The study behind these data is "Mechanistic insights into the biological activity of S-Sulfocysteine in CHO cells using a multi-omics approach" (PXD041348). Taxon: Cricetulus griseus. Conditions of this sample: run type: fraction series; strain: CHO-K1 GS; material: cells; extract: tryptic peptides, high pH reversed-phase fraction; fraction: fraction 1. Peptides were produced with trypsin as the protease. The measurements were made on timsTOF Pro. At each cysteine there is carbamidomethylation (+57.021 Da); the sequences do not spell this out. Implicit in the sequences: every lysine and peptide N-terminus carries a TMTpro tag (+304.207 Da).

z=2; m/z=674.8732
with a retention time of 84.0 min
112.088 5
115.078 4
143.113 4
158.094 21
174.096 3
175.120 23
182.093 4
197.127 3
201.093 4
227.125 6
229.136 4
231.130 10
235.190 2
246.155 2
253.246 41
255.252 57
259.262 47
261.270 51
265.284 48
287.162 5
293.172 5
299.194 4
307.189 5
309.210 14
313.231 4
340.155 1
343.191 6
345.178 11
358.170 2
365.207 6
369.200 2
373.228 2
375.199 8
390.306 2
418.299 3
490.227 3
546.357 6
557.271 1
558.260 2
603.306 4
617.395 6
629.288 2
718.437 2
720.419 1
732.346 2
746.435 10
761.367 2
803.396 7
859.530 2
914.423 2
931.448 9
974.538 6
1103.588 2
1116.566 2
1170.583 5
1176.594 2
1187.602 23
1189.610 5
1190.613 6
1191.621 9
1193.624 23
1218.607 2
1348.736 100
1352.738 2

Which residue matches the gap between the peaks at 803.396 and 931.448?
With a residue mass of 128.059, glutamine (Q) matches the gap of 128.052.

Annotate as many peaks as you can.
Imm-R-NH3 (112.088); y1-NH3 (158.094); y1 (175.120); y2 (246.155); y3-NH3 (358.170); y3 (375.199); a1 (390.306); b1 (418.299); y4 (490.227); b2 (546.357); y5 (603.306); b3 (617.395); a4 (718.437); y6 (732.346); b4 (746.435); y7 (803.396); b5 (859.530); y8-NH3 (914.423); y8 (931.448); b6 (974.538); b7 (1103.588); precursor (1348.736)

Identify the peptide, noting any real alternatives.
LQAELDEAR
ID confidence: 99%

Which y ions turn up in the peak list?
y1, y2, y3, y4, y5, y6, y7 and y8.